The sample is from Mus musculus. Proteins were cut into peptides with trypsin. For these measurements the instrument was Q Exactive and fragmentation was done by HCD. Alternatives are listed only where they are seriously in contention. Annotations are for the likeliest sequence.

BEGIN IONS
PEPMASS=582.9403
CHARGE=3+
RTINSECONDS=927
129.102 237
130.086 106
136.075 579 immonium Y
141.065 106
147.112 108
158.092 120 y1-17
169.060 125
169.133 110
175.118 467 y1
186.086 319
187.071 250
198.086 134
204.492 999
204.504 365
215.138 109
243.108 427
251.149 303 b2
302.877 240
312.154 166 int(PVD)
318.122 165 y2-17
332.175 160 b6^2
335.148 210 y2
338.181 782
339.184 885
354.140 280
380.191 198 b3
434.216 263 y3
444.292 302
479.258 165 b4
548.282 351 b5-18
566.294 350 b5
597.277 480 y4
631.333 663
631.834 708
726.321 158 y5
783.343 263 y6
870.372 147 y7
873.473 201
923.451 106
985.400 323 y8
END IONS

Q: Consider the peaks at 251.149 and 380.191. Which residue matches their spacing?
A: Delta = 129.042; match: glutamine (Q) with deamidation (residue mass 129.043).

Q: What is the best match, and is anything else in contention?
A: LHQ(deam)VSPVDSGEYVC(cam)R - near certain

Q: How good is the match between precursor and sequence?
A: Calc. m/z 582.9420, error -3.0 ppm.

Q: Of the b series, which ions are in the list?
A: b2, b3, b4, b5 and b6.